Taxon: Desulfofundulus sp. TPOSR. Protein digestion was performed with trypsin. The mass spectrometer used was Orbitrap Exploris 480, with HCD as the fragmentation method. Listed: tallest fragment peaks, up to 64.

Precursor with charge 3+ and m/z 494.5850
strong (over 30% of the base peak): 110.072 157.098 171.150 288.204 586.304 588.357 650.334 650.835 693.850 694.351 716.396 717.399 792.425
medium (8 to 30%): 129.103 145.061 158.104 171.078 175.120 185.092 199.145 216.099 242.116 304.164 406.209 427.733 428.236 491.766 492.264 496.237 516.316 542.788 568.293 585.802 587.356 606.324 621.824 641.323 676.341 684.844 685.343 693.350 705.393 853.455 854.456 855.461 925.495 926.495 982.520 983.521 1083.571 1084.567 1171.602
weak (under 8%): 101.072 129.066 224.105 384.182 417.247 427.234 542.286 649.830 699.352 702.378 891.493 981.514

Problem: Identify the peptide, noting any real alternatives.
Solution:
#1 PSGASTGAHEAVELR (0.99)

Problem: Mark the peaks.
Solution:
110.072  imm(H)
157.098  a2+
175.120  y1+
185.092  b2+
216.099  int. SGA
224.105  b3-H2O+
242.116  b3+
288.204  y2+
417.247  y3+
427.234  y7++
516.316  y4+
587.356  y5+
716.396  y6+
853.455  y7+
981.514  y9+

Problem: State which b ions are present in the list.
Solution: b2 and b3.